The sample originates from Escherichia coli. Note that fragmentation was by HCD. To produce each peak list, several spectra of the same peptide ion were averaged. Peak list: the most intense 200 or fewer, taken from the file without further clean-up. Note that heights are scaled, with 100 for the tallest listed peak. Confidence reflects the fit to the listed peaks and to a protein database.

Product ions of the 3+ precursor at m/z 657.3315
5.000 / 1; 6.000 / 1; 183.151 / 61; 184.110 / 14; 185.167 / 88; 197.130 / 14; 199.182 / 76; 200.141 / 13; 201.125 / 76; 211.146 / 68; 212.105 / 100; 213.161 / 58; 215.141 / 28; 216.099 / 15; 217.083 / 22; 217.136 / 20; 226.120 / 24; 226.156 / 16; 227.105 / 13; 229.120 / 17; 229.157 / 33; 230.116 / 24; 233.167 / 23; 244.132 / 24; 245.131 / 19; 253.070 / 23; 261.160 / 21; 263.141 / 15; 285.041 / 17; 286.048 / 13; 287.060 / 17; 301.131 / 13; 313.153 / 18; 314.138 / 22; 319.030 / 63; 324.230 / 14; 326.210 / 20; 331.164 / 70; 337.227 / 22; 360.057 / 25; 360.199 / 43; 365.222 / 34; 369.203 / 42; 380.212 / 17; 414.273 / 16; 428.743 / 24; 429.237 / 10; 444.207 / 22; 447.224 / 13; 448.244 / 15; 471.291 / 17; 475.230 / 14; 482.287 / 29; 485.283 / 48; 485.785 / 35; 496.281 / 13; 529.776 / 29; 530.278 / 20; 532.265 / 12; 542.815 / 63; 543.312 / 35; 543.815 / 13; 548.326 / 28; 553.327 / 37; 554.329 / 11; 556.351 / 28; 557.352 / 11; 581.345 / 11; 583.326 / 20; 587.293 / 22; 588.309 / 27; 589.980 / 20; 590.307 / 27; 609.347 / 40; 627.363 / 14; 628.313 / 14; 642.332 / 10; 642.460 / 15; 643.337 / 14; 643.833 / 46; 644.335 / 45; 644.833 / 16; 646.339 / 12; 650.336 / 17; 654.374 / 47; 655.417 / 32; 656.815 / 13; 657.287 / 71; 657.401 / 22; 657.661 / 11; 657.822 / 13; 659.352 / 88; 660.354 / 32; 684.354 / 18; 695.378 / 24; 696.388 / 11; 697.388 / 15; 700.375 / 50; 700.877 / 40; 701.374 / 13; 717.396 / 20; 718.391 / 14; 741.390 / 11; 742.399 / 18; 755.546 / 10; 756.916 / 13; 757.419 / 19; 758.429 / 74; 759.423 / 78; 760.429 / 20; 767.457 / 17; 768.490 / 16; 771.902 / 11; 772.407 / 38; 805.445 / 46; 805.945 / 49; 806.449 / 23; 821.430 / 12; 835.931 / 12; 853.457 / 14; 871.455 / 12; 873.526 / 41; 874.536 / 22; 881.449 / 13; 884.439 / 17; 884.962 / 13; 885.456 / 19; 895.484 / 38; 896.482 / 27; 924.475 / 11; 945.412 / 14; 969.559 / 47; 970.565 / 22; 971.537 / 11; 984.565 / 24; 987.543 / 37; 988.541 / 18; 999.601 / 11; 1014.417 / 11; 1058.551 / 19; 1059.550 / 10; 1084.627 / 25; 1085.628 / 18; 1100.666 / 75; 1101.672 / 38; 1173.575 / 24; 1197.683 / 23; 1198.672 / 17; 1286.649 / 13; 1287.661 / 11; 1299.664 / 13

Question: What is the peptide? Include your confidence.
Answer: EAC(+57.02)PLILDYHVALDNAR - 99%

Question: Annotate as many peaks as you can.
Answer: 659.352 [y6]; 758.429 [y7]; 700.375 [y12++]; 805.945 [y14++ M+1]; 805.445 [y14++]; 643.833 [y11++]; 644.335 [y11++ M+1]; 360.199 [y3]; 700.877 [y12++ M+1]; 895.484 [y8]; 660.354 [y6 M+1]; 529.776 [y9++]; 896.482 [y8 M+1]; 588.309 [y5]; 1173.575 [y10]; 806.449 [y14++ M+2]; 587.293 [y10++]; 530.278 [y9++ M+1]; 757.419 [y13++ M+1]; 885.456 [y15++]; 1058.551 [y9]; 684.354 [b6]; 644.833 [y11++ M+2]; 448.244 [y8++]; 475.230 [y4]; 701.374 [y12++ M+2]; 756.916 [y13++]; 1286.649 [y11]; 741.390 [y7-NH3]; 1287.661 [y11 M+1]; 642.332 [y6-NH3]; 1059.550 [y9 M+1]

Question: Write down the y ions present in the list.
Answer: y3, y4, y5, y6, y7, y8, y9, y10, y11, y12, y13, y14 and y15.

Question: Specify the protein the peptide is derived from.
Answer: Adenylosuccinate synthetase (purA, P0A7D4), residues 102 to 118.

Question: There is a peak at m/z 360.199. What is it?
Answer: For m/z 360.199, the assignment is y3: the last 3 residues (NAR), charge 1+.

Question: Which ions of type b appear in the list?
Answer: b6.